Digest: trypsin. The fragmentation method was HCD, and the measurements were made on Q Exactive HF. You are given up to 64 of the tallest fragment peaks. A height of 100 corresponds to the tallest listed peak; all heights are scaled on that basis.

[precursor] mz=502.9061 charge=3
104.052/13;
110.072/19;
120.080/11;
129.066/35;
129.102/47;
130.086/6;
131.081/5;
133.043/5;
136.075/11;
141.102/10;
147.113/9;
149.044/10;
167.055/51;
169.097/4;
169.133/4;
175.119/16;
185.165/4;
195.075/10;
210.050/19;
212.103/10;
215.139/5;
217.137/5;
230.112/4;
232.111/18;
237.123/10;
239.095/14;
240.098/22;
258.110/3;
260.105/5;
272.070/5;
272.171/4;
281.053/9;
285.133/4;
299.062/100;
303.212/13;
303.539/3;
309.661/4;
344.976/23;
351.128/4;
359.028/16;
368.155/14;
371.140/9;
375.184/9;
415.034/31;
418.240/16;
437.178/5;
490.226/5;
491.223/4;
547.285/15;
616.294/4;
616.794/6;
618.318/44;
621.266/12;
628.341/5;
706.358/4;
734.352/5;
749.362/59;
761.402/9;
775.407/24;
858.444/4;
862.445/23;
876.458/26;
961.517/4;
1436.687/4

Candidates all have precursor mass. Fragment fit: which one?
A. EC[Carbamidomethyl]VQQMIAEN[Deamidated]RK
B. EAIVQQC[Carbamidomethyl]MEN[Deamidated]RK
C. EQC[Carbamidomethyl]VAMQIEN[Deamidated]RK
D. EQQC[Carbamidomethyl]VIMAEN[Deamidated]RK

The answer is D.

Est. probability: 99%
Annotation: Imm-M (104.052) | y_1-H2O (129.102) | y_1-NH3 (130.086) | Imm-C(cam) (133.043) | y_1 (147.113) | a_2 (230.112) | b_2-H2O (240.098) | b_2 (258.110) | y_2 (303.212) | y_5++ (309.661) | b_3-H2O (368.155) | y_6++ (375.184) | y_3 (418.240) | y_4 (547.285) | y_10-H2O++ (616.294) | y_10-NH3++ (616.794) | y_5 (618.318) | y_6 (749.362) | y_7 (862.445) | y_8 (961.517)